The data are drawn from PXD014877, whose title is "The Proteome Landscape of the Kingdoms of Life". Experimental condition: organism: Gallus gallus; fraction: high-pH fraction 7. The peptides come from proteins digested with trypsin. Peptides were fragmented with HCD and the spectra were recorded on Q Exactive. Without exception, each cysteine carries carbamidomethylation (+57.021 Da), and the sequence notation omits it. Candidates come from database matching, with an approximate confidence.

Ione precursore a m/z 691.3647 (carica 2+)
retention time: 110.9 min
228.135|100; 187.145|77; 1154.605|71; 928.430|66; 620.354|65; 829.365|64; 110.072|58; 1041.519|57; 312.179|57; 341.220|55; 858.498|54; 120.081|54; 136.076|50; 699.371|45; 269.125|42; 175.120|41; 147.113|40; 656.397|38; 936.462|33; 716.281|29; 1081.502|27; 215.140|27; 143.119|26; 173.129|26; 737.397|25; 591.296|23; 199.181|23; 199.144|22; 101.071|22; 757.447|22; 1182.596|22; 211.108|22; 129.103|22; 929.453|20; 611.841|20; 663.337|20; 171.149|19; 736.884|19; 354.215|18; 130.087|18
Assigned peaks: 175.120 = y1, 312.179 = y2, 716.281 = y5, 829.365 = y6, 928.430 = y7, 1041.519 = y8, 1154.605 = y9, 228.135 = b2, 341.220 = b3, 211.108 = b2-17, 101.071 = imm. Q, 110.072 = imm. H
Candidate peptides:
1. VQLLVLCEDHR: 99%
Intensity explained: 42%; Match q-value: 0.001; Residues whose order the peaks leave open: V1-Q2, C7-D9